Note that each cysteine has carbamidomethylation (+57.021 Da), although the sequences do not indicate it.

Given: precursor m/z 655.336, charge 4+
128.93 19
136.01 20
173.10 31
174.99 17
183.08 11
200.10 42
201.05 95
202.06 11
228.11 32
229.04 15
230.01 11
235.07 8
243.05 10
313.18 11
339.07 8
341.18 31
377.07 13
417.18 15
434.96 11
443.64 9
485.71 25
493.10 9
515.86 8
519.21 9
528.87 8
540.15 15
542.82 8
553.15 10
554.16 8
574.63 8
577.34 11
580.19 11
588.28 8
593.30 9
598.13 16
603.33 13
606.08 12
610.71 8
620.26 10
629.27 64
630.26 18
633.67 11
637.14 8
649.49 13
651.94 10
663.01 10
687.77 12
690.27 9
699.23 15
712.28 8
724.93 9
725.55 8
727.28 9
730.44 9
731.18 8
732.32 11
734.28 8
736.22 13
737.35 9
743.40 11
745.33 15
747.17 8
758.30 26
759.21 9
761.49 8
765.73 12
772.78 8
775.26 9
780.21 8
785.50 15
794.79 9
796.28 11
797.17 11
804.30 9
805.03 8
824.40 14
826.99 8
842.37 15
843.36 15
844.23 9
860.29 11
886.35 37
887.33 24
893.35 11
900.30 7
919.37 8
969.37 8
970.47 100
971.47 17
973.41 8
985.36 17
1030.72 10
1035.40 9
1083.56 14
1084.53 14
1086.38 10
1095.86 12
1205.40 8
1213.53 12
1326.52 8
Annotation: 174.99 -> y1+, 417.18 -> y3+, 629.27 -> y5+, 758.30 -> y6+, 886.35 -> y7+, 985.36 -> y8+, 1084.53 -> y9+, 542.82 -> y9++, 1213.53 -> y10+, 785.50 -> y13++, 842.37 -> y14++, 973.41 -> y16++, 712.28 -> y12-H2O++, 540.15 -> b5-H2O+, 201.05 -> a2+, 136.01 -> immonium Y, 630.26 -> y5+ 13C, 759.21 -> y6+ 13C, 887.33 -> y7+ 13C
Best match: DITVEDYVNKDIEVVKEPDLER
Estimated confidence: firm, 99%
Other possibilities: n/a
Modifications: none | Elemental formula: C114H184N28O42 | Matched intensity: 30% | From protein: ABC-type phosphate transport system periplasmic component-like (Tery_1967, Q113V5) | Protein positions: 591-612 | Organism: Trichodesmium erythraeum | Order taken from the database: D1-D6, Y7-V8, K10-I12, P18-D19, L20-E21

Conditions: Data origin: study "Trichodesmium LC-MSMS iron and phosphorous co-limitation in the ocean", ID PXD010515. Sample organism: Trichodesmium erythraeum IMS101. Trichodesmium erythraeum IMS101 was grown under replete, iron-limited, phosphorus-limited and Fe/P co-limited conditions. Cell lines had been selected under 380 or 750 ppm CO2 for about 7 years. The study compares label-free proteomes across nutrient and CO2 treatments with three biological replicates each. Conditions of this sample: strain: IMS101. The sample was digested using trypsin. Acquisition instrument: Orbitrap Fusion. MS2 resolution: low (0.5 m/z tolerance).